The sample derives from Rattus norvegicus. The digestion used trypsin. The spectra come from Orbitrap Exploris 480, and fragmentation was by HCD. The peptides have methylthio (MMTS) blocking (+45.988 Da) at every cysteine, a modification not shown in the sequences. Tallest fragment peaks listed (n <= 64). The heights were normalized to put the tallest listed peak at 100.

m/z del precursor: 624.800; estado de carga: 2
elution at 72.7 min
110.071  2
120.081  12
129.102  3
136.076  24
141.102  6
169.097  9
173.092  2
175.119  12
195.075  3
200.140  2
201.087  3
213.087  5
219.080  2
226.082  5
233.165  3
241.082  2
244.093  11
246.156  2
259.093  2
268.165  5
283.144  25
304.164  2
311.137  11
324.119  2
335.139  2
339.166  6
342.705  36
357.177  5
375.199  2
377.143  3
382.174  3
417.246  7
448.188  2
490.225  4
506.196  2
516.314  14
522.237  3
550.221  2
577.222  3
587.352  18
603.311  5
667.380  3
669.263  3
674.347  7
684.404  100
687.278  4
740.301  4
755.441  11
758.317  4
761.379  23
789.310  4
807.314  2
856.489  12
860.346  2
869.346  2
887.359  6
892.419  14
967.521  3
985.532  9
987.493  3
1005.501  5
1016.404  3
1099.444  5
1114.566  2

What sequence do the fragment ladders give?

The uncharged mass of the precursor at m/z 624.800 (2+) is 1247.585 Da.

Here is the y series, read from the C-terminus and starting from water plus a proton (19.018):
y1 175.119: +156.101 = R
y2 246.156: +71.037 = A
y3 375.199: +129.043 = E
y4 490.225: +115.026 = D
y5 603.311: +113.086 = L/I
y6 674.347: +71.036 = A
y7 761.379: +87.032 = S
y8 892.419: +131.040 = M
y9 1005.501: +113.082 = L/I
MH+ minus the last y ion: 243.09 = a gap, perhaps D + Q, or E + N, or G + W

Series: b; read from: N-terminus; start: a proton (1.007):
b2 244.093: +243.086 = a gap, perhaps D + Q, or E + N, or G + W
b3 357.177: +113.084 = L/I

These steps get as far as [243.086]LMSALDEAR, leaving the gaps open. L stands for leucine or isoleucine, which have the same mass.

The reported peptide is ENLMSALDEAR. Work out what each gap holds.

- EN: calculated 243.086, observed 243.086
Calculated mass 1247.582 Da; observed 1247.585 Da.

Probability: 0.99
Fragment matches: 175.119 y1; 246.156 y2; 375.199 y3; 490.225 y4; 603.311 y5; 674.347 y6; 761.379 y7; 892.419 y8; 1005.501 y9; 244.093 b2; 357.177 b3; 987.493 y9-H2O; 226.082 b2-H2O; 339.166 b3-H2O
Apparently also in the isolation window: YFAGTM(ox)AEETAPAVLER/3 at m/z 624.64, with 304.164 y2; 311.137 b2; 382.174 b3; 417.246 y3; 516.314 y4; 587.352 y5; 684.404 y6; 687.278 b6; 755.441 y7; 758.317 b7; 856.489 y8; 887.359 b8; 985.532 y9; 1016.404 b9